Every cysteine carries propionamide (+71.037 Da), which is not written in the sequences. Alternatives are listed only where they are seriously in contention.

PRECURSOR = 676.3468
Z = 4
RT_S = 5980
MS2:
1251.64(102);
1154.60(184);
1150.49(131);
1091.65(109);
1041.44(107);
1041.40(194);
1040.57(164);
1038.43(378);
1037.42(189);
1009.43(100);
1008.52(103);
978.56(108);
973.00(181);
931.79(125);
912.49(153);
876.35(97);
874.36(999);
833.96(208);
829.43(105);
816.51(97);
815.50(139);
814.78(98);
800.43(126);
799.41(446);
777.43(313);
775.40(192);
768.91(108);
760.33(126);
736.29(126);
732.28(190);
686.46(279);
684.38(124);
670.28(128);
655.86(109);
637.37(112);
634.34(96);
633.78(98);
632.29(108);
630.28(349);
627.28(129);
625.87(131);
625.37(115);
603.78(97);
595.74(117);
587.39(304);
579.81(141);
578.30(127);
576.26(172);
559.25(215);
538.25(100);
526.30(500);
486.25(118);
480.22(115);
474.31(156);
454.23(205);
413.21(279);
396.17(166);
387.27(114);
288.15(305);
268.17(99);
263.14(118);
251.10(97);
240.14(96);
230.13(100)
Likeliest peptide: RMPCAEDYLSVVLNQLCVLHEK
Probability correct: 99%
Modified residues: only the fixed ones
Molecular formula: C117H192N32O35S3
Monoisotopic mass: 2701.3390 Da
Precursor mass error: +7.1 ppm
Share of listed intensity explained: 38%
Backbone bonds with an ion: 14 of 21
Source protein: Albumin (ALB, P02768)
Protein positions: 469-490
Taxon: Homo sapiens
Observed mass: 2701.358 Da
Stretches of unproven order: R1-M2, P3-C4, E6-D7, S10-V12, H20-K22
Peak annotations: 288.15 -> b2, 413.21 -> y3, 526.30 -> y4, 559.25 -> b4, 625.37 -> y5, 630.28 -> b5, 634.34 -> y10++, 799.41 -> y6, 874.36 -> b7, 912.49 -> y7, 1009.43 -> a8, 1037.42 -> b8, 1040.57 -> y8, 1150.49 -> b9, 1154.60 -> y9

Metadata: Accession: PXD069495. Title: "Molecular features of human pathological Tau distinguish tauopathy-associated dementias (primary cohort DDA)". Organism of origin: Homo sapiens. Sample details: material: cerebral cortex; clinical group: Alzheimer disease; extract: sarkosyl-insoluble fraction. Digestion was done with trypsin. Recorded on timsTOF Pro.